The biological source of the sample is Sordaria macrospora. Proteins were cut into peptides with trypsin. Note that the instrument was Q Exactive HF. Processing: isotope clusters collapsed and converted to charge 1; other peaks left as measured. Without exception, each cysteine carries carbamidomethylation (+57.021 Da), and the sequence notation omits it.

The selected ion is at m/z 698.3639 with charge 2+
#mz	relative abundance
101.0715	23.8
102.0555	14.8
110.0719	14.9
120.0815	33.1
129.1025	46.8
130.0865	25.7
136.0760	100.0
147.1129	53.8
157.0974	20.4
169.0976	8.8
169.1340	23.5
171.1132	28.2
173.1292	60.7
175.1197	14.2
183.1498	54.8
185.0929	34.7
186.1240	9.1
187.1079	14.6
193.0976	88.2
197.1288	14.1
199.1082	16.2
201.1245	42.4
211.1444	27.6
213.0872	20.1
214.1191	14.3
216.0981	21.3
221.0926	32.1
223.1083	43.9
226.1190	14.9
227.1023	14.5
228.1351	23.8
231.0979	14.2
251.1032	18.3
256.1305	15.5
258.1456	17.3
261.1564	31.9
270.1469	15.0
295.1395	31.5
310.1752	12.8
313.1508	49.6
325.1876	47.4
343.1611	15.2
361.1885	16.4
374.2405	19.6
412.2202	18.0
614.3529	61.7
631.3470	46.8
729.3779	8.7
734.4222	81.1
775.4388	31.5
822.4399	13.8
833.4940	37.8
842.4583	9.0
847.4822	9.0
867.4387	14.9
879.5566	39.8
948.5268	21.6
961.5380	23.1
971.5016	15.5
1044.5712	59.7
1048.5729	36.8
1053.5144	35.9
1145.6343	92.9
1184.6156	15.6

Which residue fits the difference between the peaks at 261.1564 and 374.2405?
Observed difference: 113.0841. Matching residue: leucine or isoleucine (L/I). Residue mass: 113.0841.

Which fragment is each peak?
immonium Q = 101.0715; immonium F = 120.0815; y1-H2O = 129.1025; y1-NH3 = 130.0865; immonium Y = 136.0760; y1 = 147.1129; internal VGG = 214.1191; a2 = 223.1083; b2 = 251.1032; y2 = 261.1564; internal PSQ-H2O = 295.1395; internal PSQ = 313.1508; internal VGGF = 361.1885; y3 = 374.2405; internal PSQV = 412.2202; y7 = 734.4222; y8 = 833.4940; y10 = 1048.5729; y11 = 1145.6343

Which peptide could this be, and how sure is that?
#1 YSPSQVGGFVLNK 99%

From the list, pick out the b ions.
b2.

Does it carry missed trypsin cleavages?
Zero.